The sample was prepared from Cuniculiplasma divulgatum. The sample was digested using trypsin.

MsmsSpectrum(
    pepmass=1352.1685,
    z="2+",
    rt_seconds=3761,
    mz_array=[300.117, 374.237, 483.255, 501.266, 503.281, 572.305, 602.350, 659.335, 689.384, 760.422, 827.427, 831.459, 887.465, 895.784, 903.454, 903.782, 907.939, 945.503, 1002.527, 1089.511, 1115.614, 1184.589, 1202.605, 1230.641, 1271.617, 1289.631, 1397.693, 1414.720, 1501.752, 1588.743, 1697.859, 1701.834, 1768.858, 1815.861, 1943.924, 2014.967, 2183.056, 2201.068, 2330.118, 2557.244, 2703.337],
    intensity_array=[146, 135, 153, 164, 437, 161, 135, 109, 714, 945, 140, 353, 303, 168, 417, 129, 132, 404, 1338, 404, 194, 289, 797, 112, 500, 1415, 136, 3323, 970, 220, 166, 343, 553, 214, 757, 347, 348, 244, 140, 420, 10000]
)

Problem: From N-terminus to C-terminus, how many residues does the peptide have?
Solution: 28 residues.

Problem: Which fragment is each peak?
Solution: 300.117 int(PSD); 374.237 y3; 483.255 b6-H2O; 501.266 b6; 503.281 y4; 572.305 b7; 602.350 y5; 659.335 b8; 689.384 y6; 760.422 y7; 827.427 b10-H2O; 831.459 y8; 945.503 y9; 1002.527 y10; 1089.511 b12; 1115.614 y11; 1184.589 b13-H2O; 1202.605 b13; 1230.641 y12; 1271.617 b14-H2O; 1289.631 b14; 1397.693 y14-NH3; 1414.720 y14; 1501.752 y15; 1588.743 b17; 1701.834 b18; 1943.924 b21; 2014.967 b22; 2183.056 b24-H2O; 2201.068 b24; 2330.118 b25; 2557.244 b27; 2703.337 p

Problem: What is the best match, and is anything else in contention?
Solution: ATGASIASSVDELSPSDLGNAASVEQVK - 0.99

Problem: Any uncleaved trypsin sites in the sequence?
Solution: No missed cleavages.